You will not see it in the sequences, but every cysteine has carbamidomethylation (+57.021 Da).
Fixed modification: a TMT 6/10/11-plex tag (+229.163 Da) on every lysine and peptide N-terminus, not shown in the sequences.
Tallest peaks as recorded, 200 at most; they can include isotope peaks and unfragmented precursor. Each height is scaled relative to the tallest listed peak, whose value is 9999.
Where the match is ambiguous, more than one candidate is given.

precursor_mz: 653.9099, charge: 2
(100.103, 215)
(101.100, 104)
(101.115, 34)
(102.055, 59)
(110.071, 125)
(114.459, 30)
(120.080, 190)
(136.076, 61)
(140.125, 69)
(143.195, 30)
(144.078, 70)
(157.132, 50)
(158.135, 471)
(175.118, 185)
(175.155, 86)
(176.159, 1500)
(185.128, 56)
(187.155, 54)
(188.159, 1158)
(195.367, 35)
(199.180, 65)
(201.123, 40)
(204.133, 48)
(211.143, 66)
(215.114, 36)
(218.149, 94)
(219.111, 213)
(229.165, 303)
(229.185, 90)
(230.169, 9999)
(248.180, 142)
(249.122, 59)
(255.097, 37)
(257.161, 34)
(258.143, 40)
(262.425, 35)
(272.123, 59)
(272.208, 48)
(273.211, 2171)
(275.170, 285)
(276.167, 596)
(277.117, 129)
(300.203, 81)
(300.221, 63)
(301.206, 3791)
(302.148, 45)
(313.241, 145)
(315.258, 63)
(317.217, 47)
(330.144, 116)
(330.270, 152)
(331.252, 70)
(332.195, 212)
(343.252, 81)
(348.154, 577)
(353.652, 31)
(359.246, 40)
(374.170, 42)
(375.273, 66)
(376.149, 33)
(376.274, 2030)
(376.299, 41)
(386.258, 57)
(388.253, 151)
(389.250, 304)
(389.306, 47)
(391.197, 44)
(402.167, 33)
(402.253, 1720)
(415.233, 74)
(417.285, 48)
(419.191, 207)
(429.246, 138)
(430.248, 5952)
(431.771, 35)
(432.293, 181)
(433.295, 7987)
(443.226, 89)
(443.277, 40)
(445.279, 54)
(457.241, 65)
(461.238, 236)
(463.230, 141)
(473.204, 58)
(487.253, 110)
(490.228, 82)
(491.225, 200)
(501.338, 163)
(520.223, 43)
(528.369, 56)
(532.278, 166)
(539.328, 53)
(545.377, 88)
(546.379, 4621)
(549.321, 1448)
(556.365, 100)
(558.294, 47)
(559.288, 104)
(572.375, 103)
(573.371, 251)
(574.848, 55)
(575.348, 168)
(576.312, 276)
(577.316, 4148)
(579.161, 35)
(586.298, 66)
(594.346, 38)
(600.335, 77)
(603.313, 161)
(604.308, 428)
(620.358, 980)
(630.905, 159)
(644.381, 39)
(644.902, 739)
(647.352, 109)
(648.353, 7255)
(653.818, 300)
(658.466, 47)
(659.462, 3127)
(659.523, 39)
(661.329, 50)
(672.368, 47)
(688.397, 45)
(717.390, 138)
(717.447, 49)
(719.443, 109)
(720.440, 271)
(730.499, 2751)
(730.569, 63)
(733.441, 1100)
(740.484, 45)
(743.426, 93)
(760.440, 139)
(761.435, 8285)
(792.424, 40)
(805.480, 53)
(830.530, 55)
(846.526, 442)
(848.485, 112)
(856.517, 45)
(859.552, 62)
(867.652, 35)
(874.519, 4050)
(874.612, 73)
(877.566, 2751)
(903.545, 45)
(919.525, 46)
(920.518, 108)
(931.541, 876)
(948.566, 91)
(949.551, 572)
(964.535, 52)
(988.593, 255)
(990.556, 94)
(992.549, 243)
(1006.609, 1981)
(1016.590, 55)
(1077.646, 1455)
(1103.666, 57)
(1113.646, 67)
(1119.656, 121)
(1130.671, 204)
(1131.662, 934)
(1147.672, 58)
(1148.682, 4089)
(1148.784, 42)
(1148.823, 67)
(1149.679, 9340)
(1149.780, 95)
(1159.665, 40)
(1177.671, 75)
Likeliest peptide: LM(ox)SALLGK 45%; else LM(ox)ASLLGK 30%
Observed mass: 1305.805 Da
Assignments, assuming the first:
int(AL-CO) 157.132
int(AL) 185.128
intact tag 230.169
a1 315.258
b1 343.252
y1-NH3 359.246
y1 376.274
int(M(ox)SAL) 419.191
y2 433.295
y3-H2O 528.369
y3 546.379
a3 549.321
b3 577.316
a4 620.358
precursor-H2O 2+ 644.902
b4 648.353
y4 659.462
y5 730.499
a5 733.441
b5-H2O 743.426
b5 761.435
a6 846.526
b6-H2O 856.517
b6 874.519
a7 903.545
b7 931.541

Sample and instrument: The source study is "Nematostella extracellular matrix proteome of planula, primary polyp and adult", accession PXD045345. Origin (species): Nematostella vectensis. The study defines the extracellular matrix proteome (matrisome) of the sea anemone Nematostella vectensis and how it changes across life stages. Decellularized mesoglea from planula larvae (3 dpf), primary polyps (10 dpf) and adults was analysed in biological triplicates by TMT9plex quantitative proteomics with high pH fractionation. The sample: material: decellularized mesoglea (extracellular matrix). The peptides come from proteins digested with trypsin. Instrument of acquisition: Q Exactive.